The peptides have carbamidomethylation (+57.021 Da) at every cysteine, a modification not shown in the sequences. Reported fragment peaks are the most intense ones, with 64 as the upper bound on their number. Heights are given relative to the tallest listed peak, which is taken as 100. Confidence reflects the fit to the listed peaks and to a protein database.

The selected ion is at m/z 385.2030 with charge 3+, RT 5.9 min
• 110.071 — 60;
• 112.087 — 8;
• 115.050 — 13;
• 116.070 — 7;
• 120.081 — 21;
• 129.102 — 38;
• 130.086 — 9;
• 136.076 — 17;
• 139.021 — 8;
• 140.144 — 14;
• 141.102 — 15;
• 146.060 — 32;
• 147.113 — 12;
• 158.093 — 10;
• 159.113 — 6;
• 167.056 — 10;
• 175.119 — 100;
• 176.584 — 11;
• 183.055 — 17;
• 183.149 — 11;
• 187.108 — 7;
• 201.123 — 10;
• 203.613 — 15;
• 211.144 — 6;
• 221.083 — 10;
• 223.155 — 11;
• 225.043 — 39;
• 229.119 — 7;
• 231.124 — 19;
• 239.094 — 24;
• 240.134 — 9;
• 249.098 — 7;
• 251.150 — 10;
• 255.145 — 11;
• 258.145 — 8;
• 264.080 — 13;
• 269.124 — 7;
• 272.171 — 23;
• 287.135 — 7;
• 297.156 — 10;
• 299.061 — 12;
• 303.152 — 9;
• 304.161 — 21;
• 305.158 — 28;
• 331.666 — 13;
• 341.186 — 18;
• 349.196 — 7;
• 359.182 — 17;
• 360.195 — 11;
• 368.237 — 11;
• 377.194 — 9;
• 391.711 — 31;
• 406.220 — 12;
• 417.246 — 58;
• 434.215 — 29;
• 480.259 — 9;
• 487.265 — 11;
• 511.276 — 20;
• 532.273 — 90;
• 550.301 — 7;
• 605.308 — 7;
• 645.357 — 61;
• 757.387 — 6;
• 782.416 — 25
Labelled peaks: 175.119 (y1) | 304.161 (y2) | 417.246 (y3) | 532.273 (y4) | 645.357 (y5) | 782.416 (y6) | 391.711 (y6++) | 158.093 (y1-NH3) | 287.135 (y2-NH3) | 605.308 (b4-NH3) | 303.152 (b4-NH3++) | 201.123 (int LD-CO) | 223.155 (int HL-CO) | 229.119 (int LD) | 251.150 (int HL) | 110.071 (imm(H)) | 112.087 (imm(R-NH3))
Best hit: EK[+114.0429]HLDLER
Confidence: confident
Other contenders: nothing close
Molecular formula: C48H80N16O17
Mass error: -1.4 ppm
Backbone bonds with an ion: 6 of 7
Neutral mass: 1152.587 Da

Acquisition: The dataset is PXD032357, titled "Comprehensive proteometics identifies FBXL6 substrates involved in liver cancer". Species: Mus musculus. Protease used: trypsin. Spectra were acquired by HCD fragmentation; the instrument was Orbitrap Fusion.